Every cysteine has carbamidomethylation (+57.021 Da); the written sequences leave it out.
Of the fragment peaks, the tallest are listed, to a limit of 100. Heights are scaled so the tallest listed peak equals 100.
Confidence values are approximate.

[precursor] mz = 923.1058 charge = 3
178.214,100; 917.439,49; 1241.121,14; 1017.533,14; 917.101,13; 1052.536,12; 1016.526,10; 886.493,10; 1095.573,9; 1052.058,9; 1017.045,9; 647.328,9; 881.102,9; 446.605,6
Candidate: QCSDSSAMESLTK[GG]HLFAILGGSEGK
Certainty: 45%
Could also be: QCSDSSAMESLTKHLFAILGGSEGK[GG], probability 10%; something else, probability 45%
These differ only in where the modification sits.
Precursor neutral mass: 2766.296 Da
Fragment annotation, taking the likeliest candidate:
m/z 647.33: y7
m/z 886.49: y16++
m/z 917.10: precursor-H2O+++
m/z 917.44: precursor-NH3+++
m/z 1016.53: y18++
m/z 1052.06: y19++
m/z 1095.57: y20++

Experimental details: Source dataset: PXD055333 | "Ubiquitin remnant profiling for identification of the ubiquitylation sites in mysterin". This one is from Homo sapiens. Sample details: strain: HEK293T; material: cells; genotype: mysterin RING finger mutant (H4014N) overexpression; extract: K-ε-GG ubiquitin remnant peptide enrichment. Digestion: trypsin. The peptide ions were fragmented by HCD; the mass spectrometer was Orbitrap Fusion Lumos.